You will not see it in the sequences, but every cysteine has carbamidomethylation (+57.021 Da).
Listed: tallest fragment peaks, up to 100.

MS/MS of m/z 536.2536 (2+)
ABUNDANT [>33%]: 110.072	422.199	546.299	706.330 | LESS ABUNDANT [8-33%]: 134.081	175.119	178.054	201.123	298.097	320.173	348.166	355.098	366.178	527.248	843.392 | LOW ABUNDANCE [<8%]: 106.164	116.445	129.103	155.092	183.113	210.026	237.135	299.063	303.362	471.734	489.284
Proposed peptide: EVHCGTNVR
Certainty: confident
Lower-ranked matches: none in contention
Modifications: only the fixed ones
Elemental formula: C42H70N16O15S
Calculated monoisotopic mass: 1070.4927 Da
Share of listed intensity explained: 83%
Backbone bonds with an ion: 6 of 8
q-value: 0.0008
Assigned peaks: 706.330 y6, 110.072 Imm-H, 422.199 y7 2+, 546.299 y5, 843.392 y7, 527.248 p-H2O 2+, 201.123 a2, 348.166 b3-H2O, 366.178 b3, 175.119 y1, 298.097 internal HC, 471.734 y8 2+, 489.284 y4, 237.135 internal VH

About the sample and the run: enzyme=trypsin. The measurements used Q Exactive as the mass spectrometer and HCD for fragmentation.